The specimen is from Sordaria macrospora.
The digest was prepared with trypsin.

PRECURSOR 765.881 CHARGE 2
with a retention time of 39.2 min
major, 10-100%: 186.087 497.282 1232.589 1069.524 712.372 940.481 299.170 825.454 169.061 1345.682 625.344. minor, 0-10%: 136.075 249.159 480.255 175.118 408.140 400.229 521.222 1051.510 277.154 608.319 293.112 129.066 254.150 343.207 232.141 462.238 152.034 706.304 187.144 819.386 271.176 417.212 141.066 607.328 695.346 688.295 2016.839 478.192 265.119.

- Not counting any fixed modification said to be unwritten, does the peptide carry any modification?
  No, none.

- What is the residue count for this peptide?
  14 residues long.

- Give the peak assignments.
  - y1 +R, 175.118
- y3 +PA, 343.207
- y4 +G, 400.229
- y5 +P, 497.282
- y6 +Q, 625.344
- y7 +S, 712.372
- y8 +L, 825.454
- y9 +D, 940.481
- y10 +E, 1069.524
- y11 +Y, 1232.589
- y12 +I, 1345.682
- b2 +GQ, 186.087
- b3 +I, 299.170
- b4 +Y, 462.238
- b6 +ED, 706.304
- b7 +L, 819.386
- y5-NH3, 480.255
- y6-NH3, 608.319
- y7-NH3, 695.346
- y10-H2O, 1051.510
- b2-NH3, 169.061
- b6-H2O, 688.295
- a3, 271.176
- int IY-CO, 249.159
- int YE-CO, 265.119
- int IY, 277.154
- int YE, 293.112
- int YED, 408.140
- int IYED, 521.222
- immonium Y, 136.075

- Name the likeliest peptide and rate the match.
    GQIYEDLSQPGPAR (0.99)

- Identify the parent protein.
  PRP1 splicing factor N-terminal domain-containing protein (SMACR_06522, A0A8S8ZC49), residues 694 to 707.

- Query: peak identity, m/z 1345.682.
  m/z 1345.682 represents y12, namely the last 12 residues (IYEDLSQPGPAR), charge 1+.

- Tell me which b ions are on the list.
  b2, b3, b4, b6 and b7.

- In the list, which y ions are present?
  y1, y3, y4, y5, y6, y7, y8, y9, y10, y11 and y12.